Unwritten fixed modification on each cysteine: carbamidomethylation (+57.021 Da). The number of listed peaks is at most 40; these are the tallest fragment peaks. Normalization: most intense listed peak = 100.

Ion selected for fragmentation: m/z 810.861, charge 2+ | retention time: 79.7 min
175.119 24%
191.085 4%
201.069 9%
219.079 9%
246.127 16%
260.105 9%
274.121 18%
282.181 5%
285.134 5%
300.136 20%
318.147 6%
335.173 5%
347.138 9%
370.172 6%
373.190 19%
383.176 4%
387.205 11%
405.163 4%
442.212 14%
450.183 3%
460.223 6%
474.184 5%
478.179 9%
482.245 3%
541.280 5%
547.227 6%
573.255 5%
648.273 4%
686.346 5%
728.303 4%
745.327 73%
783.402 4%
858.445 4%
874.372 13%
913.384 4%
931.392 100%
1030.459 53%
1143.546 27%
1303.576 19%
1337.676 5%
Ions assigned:
m/z 175.119: y1+
m/z 191.085: a2+
m/z 201.069: b2-H2O+
m/z 219.079: b2+
m/z 246.127: int. CL-CO
m/z 260.105: int. VC
m/z 274.121: int. CL
m/z 300.136: b3-H2O+
m/z 318.147: b3+
m/z 347.138: int. SVC
m/z 370.172: y3-NH3+
m/z 373.190: int. VCL
m/z 450.183: a4+
m/z 460.223: int. SVCL
m/z 478.179: b4+
m/z 547.227: y4+
m/z 573.255: b5-H2O+
m/z 648.273: y5+
m/z 728.303: y6-NH3+
m/z 745.327: y6+
m/z 874.372: y7+
m/z 913.384: y8-H2O+
m/z 931.392: y8+
m/z 1030.459: y9+
m/z 1143.546: y10+
m/z 1303.576: y11+
Ranked matches:
#1 MSVCLVGEPTCPDR	almost certain, 99%
Modifications: only the fixed ones
Intensity explained: 86%
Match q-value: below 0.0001
Observed mass: 1619.707 Da

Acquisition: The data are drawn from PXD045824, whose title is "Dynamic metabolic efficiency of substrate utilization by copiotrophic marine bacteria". Species in the dataset: Alteromonas macleodii and Ruegeria pomeroyi DSS-3. The sample: strain: DSS-3; material: cells; medium: acetate. Enzyme used for proteolysis: trypsin. Recorded on Orbitrap Fusion.